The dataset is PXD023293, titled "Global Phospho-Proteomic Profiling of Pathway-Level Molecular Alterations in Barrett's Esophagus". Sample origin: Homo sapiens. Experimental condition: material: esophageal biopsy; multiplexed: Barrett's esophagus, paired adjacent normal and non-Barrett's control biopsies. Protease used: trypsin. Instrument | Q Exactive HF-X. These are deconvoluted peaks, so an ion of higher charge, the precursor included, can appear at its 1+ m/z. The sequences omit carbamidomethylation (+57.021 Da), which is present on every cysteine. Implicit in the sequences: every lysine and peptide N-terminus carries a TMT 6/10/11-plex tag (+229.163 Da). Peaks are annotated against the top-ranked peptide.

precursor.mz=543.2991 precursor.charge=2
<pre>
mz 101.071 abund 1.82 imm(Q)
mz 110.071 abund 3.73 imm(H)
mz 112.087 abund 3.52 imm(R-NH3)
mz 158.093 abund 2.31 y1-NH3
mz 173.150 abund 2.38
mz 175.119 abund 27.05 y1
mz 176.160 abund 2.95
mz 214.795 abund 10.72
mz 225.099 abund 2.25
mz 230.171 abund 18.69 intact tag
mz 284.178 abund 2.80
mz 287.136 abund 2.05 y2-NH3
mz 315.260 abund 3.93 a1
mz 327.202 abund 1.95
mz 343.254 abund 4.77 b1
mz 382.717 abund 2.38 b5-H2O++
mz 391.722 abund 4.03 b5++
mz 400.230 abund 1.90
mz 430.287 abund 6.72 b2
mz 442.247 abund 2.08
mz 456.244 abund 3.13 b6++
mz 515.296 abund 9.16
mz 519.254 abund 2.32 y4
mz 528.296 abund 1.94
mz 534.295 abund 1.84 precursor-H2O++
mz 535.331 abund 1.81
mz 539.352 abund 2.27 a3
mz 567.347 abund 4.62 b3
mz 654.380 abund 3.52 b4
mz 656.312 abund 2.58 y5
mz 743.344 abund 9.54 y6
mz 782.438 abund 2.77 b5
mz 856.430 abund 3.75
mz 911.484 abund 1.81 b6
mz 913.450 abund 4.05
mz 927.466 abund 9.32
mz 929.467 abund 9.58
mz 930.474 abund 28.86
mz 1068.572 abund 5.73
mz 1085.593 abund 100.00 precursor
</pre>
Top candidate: LSHSQER [99%]
Modifications: only the fixed ones
Bonds covered: 6 of 6
Protein's organism: Homo sapiens
Measured neutral mass: 1084.584 Da